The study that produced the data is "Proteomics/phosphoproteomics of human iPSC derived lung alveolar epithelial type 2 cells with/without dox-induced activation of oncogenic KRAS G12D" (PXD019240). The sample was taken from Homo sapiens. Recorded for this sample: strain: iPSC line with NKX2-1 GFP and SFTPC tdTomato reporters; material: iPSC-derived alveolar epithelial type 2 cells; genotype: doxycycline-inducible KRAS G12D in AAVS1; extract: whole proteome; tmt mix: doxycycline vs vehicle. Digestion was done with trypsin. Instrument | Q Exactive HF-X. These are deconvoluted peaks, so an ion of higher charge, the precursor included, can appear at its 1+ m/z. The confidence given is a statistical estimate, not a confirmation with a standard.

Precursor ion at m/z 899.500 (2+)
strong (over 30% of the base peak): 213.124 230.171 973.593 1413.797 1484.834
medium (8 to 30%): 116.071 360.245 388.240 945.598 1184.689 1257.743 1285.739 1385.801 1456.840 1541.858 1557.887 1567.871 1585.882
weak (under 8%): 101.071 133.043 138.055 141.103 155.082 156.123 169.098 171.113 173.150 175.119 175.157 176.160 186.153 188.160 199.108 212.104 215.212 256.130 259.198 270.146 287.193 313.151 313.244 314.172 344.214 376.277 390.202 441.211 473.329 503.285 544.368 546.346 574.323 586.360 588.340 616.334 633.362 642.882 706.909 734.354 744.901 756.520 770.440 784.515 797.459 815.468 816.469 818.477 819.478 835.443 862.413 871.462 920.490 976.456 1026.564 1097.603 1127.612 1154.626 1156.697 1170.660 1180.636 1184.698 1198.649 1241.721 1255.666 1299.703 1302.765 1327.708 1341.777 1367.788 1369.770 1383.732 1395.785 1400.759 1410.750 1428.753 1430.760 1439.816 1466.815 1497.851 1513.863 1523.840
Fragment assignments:
ion	m/z
y1 +P	116.071
y2 +P	213.124
y3 +T	314.172
b1 +(tmt)-G	287.193
b2 +T	388.240
b4 +PM	616.334
b5 +K(tmt)	973.593
b7 +PN	1184.689
b8 +T	1285.739
b9 +Q	1413.797
b10 +A	1484.834
b11 +T	1585.882
b9-18	1395.785
b10-18	1466.815
b11-18	1567.871
a1	259.198
a2	360.245
a4	588.340
a5	945.598
a7	1156.697
a8	1257.743
a9	1385.801
a10	1456.840
a11	1557.887
internal-TP-28	171.113
internal-TP	199.108
internal-PN	212.104
internal-ATP	270.146
internal-PNT	313.151
internal-PNTQ	441.211
internal-PMK(tmt)	586.360
internal-PMK(tmt)PN	797.459
imm(Q)	101.071
cleaved tag	230.171
ID: (tmt)-GTPMK(tmt)PNTQATPP 99%
Elemental formula: C73[13C]8H134N18[15N]2O23S; Theoretical neutral mass: 1796.9860 Da; Backbone bonds with an ion: 10 of 12; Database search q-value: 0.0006; Protein match: Intercellular adhesion molecule 1 (ICAM1, P05362); Protein positions: 520-532; Taxon: Homo sapiens; Precursor neutral mass: 1796.985 Da